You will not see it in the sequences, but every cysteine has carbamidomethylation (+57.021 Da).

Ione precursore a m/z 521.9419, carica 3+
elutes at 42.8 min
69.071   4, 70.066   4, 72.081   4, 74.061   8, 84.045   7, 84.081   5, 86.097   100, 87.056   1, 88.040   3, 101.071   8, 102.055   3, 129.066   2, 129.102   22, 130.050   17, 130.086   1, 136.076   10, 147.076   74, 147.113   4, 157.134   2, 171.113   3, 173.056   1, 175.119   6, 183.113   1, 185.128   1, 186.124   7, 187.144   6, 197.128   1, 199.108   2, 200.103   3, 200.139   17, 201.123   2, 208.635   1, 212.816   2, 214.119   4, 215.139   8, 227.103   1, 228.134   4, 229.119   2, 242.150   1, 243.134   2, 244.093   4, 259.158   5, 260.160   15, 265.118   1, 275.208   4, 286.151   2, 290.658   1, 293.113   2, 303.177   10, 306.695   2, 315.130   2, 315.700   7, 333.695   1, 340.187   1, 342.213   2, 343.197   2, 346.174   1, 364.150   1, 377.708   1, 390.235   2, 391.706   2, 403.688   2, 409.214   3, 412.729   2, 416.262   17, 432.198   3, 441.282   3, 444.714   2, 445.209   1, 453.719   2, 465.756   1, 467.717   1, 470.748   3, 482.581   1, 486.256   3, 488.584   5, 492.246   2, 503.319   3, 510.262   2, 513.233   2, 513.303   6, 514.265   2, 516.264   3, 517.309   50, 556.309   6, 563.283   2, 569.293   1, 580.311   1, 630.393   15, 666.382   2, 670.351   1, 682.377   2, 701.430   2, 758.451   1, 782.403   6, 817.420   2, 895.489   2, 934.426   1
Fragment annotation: 175.119 (y1); 303.177 (y2); 416.262 (y3); 208.635 (y3^2); 517.309 (y4); 259.158 (y4^2); 630.393 (y5); 315.700 (y5^2); 701.430 (y6); 758.451 (y7); 200.139 (b2); 492.246 (b4); 563.283 (b5); 346.174 (b6^2); 403.688 (b7^2); 432.198 (b8^2); 934.426 (b9); 467.717 (b9^2); 286.151 (y2-NH3); 306.695 (y5-H2O^2); 342.213 (y6-H2O^2); 183.113 (b2-NH3); 516.264 (parent-NH3^3); 129.066 (int GA); 157.134 (int AI-CO); 173.056 (int DG); 185.128 (int AI); 187.144 (int IT-CO); 197.128 (int IT-H2O); 200.103 (int AQ); 215.139 (int IT); 242.150 (int LQ); 244.093 (int QD); 265.118 (int YE-CO); 293.113 (int YE); 315.130 (int AQD); 343.197 (int TLQ); 364.150 (int YEA); 74.061 (imm. T); 84.045 (imm. E-H2O); 84.081 (imm. K-NH3); 86.097 (imm. L/I); 88.040 (imm. D); 101.071 (imm. Q); 102.055 (imm. E); 136.076 (imm. Y)
Likeliest peptide: AKYEAQDGAITLQR, 99%
Modified residues: none; Molecular formula: C67H110N20O23; Monoisotopic mass: 1562.8053 Da; Matched intensity: 57%; Bond coverage: 11 of 13; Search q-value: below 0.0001; From protein: Fatty acid synthase subunit beta, fungi type (CNAG_02099, J9VVH4); Taxon: Cryptococcus neoformans

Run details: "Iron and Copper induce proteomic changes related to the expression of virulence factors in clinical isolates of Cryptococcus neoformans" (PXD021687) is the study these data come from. In terms of species, the sample is from Cryptococcus neoformans VNI. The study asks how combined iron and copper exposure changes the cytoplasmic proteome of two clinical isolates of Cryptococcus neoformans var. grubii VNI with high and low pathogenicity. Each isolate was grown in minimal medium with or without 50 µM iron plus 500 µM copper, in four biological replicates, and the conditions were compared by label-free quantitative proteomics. Cells were broken by bead beating in lysis buffer and the cytoplasmic extract was cleaned on a concentrator gel. Proteins were reduced, alkylated and digested in-gel with trypsin. Label-free nanoLC-MS/MS was run on an EASY-nLC1000 with a Q Exactive HF. The sample: strain: clinical isolate 2807 (VNI); material: cytoplasmic protein extract of yeast cells; medium: minimal medium. Proteins were cut into peptides with trypsin. Instrument | Q Exactive HF.